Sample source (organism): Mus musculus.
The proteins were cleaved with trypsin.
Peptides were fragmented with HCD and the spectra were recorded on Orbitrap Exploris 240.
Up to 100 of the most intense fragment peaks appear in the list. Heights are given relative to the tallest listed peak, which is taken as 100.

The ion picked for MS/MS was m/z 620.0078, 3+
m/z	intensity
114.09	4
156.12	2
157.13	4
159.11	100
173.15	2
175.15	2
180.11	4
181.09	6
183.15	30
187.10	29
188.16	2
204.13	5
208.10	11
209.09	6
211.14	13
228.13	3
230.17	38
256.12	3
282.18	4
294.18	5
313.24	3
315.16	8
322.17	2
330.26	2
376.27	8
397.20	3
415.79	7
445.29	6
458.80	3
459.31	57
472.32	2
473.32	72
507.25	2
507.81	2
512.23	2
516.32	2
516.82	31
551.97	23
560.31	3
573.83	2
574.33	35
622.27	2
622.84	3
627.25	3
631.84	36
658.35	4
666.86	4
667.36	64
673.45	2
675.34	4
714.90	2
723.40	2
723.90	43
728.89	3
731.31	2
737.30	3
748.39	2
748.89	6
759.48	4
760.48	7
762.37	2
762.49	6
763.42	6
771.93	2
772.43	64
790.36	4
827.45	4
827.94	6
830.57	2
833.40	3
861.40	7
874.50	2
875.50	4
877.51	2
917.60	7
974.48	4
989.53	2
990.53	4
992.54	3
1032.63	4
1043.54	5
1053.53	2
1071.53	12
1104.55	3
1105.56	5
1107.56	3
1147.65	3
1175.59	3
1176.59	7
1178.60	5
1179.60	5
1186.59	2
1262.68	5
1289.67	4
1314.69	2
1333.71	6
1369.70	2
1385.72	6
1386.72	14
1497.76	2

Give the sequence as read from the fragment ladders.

The precursor ion (m/z 620.0078, charge 3+) has a neutral mass of 1857.002 Da.

The y series goes from the C-terminus, and its starting value is water plus a proton (19.018):
y1 376.27: +357.25 = K(+229.16)
y2 473.32: +97.05 = P
y3 830.57: +357.25 = K(+229.16)
y4 917.60: +87.03 = S
y5 1032.63: +115.03 = D
y6 1147.65: +115.02 = D
y7 1262.68: +115.03 = D
y8 1333.71: +71.03 = A
Interval from the last y ion to the full peptide (MH+): 524.30 = an unread stretch

b ladder, starting at 1.007 for a proton, read from the N-terminus:
b? 187.10: +186.09 = maybe W, or S + V; order not shown
b? 315.16: +128.06 = Q

Across the two ladders, b 315.16 to the complement of y 1333.71: 210.15 = maybe L/I + P; order not shown

Result: <186.09>Q<210.15>ADDDSK[+229.1629]PK[+229.1629], incomplete where a mass is shown.

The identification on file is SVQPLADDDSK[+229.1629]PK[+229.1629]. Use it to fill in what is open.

SV accounts for the 186.09 gap (calc. 186.100).
PL accounts for the 210.15 gap (calc. 210.137).
Total: 1857.025 Da calculated, 1857.002 Da from the precursor.

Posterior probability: 0.99
Labelled peaks: a2 (159.11), int(PL-CO) (183.15), b2 (187.10), int(PL) (211.14), int(VQ) (228.13), whole tag (230.17), int(PLA) (282.18), b3 (315.16), y1 (376.27), int(PLAD) (397.20), y3(2+) (415.79), int(SK[+229.1629]) (445.29), y4(2+) (459.31), y2 (473.32), y5-H2O(2+) (507.81), int(PLADD) (512.23), y5(2+) (516.82), int(DSK[+229.1629]) (560.31), y6(2+) (574.33), y7-H2O(2+) (622.84), int(PLADDD) (627.25), y7(2+) (631.84), y8-H2O(2+) (658.35), y8(2+) (667.36), int(DDSK[+229.1629]) (675.34), y9-H2O(2+) (714.90), y9(2+) (723.90), y10-H2O(2+) (763.42), y10(2+) (772.43), y11-H2O(2+) (827.45), y11-NH3(2+) (827.94), y3 (830.57), y4 (917.60), y5 (1032.63), y6 (1147.65), y7 (1262.68), y8 (1333.71)